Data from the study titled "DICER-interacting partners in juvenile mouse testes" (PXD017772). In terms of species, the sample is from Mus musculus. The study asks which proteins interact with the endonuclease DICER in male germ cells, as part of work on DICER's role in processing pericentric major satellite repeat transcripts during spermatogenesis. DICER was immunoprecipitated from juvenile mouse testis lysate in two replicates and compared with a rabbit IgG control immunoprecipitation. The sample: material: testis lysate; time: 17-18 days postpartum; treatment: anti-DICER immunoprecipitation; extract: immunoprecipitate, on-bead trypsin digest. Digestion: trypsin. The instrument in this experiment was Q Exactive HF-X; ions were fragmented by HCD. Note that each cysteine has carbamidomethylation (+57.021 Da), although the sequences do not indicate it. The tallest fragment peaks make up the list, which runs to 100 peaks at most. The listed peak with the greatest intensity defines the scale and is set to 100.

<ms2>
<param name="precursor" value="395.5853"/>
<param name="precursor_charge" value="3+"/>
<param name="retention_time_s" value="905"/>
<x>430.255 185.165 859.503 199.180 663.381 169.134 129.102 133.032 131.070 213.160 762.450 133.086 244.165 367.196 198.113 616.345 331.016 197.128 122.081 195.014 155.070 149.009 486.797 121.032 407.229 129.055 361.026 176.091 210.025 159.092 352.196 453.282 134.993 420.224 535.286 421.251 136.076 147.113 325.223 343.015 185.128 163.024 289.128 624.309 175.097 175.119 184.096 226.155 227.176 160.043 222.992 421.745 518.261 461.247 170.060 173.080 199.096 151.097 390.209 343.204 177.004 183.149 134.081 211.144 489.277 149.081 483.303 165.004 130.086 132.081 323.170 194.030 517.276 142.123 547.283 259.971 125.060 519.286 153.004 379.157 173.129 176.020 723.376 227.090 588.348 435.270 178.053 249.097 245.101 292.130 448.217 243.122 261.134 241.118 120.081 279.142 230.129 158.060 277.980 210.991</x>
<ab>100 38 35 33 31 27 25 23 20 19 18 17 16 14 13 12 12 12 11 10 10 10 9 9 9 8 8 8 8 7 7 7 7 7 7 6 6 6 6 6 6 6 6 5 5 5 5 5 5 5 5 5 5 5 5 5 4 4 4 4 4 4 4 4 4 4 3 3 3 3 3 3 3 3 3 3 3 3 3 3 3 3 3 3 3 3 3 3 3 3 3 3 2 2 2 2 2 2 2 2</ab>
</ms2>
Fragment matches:
| m/z | ion |
|---|---|
| 129.10 | y1-H2O+ |
| 130.09 | y1-NH3+ |
| 136.08 | immonium Y |
| 147.11 | y1+ |
| 185.17 | a2+ |
| 213.16 | b2+ |
| 226.16 | y2-H2O+ |
| 244.17 | y2+ |
| 325.22 | internal PVK |
| 407.23 | y3+ |
| 420.22 | internal KQY |
| 421.75 | y7-NH3++ |
| 430.26 | y7++ |
| 453.28 | internal PVKQ |
| 486.80 | y8++ |
| 517.28 | y4-H2O+ |
| 518.26 | y4-NH3+ |
| 535.29 | y4+ |
| 616.35 | internal PVKQY |
| 663.38 | y5+ |
| 762.45 | y6+ |
| 859.50 | y7+ |
ID: VLIPVKQYPK
Estimated probability: 0.99
Modifications: none
Precursor mass error: +1.0 ppm
Explained intensity: 43%
Bond coverage: 8 of 9
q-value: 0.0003
Residues whose order the peaks leave open: V1-L2